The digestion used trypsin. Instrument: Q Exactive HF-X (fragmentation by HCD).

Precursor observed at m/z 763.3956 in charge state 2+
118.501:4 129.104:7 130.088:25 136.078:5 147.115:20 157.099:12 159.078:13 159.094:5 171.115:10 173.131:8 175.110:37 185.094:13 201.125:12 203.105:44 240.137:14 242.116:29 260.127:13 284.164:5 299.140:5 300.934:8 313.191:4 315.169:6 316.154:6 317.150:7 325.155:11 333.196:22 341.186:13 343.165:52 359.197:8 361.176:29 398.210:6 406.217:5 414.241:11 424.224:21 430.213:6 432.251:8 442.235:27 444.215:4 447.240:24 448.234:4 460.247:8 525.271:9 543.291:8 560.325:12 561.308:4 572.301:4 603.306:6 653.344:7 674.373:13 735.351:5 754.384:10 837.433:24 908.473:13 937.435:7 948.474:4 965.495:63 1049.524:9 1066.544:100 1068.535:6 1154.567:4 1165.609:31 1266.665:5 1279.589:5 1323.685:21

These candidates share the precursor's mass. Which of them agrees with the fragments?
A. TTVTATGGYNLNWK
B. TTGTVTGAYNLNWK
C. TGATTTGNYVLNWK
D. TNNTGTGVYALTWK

Which one? B, TTGTVTGAYNLNWK.

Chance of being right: 99%
Ion assignments: 1066.544 [y9]; 965.495 [y8]; 343.165 [b4-18]; 203.105 [b2]; 175.110 [a2]; 1165.609 [y10]; 242.116 [b3-18]; 361.176 [b4]; 442.235 [b5-18]; 130.088 [y1-17]; 447.240 [y3]; 837.433 [y6]; 333.196 [y2]; 1323.685 [y12]; 147.115 [y1]; 674.373 [y5]; 159.078 [int. TG]; 185.094 [b2-18]; 908.473 [y7]; 260.127 [b3]; 560.325 [y4]; 201.125 [int. TV]; 754.384 [precursor-18^2+]; 1049.524 [y9-17]; 359.197 [int. TGTV]; 460.247 [b5]; 432.251 [a5]; 173.131 [int. TV-28]; 129.104 [y1-18]; 653.344 [y12-18^2+]; 430.213 [y3-17]; 1266.665 [y11]; 159.094 [immonium W]; 136.078 [immonium Y]; 948.474 [y8-17]